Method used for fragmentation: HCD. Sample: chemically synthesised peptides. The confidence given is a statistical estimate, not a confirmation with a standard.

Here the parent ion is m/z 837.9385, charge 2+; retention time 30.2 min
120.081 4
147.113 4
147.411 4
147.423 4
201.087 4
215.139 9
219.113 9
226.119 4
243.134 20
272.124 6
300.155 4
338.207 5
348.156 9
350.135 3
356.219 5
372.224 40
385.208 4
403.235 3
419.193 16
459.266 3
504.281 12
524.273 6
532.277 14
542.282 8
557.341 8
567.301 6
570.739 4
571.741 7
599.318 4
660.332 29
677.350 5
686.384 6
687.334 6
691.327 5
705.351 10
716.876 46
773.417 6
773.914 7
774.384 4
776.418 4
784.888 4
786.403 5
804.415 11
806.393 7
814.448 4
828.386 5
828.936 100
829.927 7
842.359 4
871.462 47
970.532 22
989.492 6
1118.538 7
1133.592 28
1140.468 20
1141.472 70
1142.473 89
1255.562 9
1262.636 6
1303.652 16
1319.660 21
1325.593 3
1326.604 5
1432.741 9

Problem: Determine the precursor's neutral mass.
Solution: Applying (m/z − 1.00728) × 2 yields 1673.862 Da.

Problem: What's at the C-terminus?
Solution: Lysine [K].

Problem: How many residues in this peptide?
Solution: It contains 15 residues.

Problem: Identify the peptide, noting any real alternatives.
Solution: ELLGEYVGQEGKPQK (prob. 99%)

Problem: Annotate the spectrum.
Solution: 147.113 y1; 215.139 a2; 226.119 internal PQ; 243.134 b2; 300.155 internal LGE; 338.207 b3-H2O; 350.135 internal GEY; 356.219 b3; 372.224 y3; 524.273 b5-H2O; 542.282 b5; 557.341 y5; 567.301 y10++; 660.332 y12++; 677.350 a6; 686.384 y6; 687.334 b6-H2O; 705.351 b6; 716.876 y13++; 773.417 y14++; 773.914 y14++ iso1; 776.418 a7; 786.403 b7-H2O; 804.415 b7; 814.448 y7; 828.936 precursor-H2O++; 871.462 y8; 970.532 y9; 989.492 b9; 1118.538 b10; 1133.592 y10; 1262.636 y11; 1303.652 b12; 1319.660 y12; 1432.741 y13

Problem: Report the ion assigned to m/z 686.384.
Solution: You are looking at y6 at m/z 686.384, which corresponds to the last 6 residues (EGKPQK), charge 1+.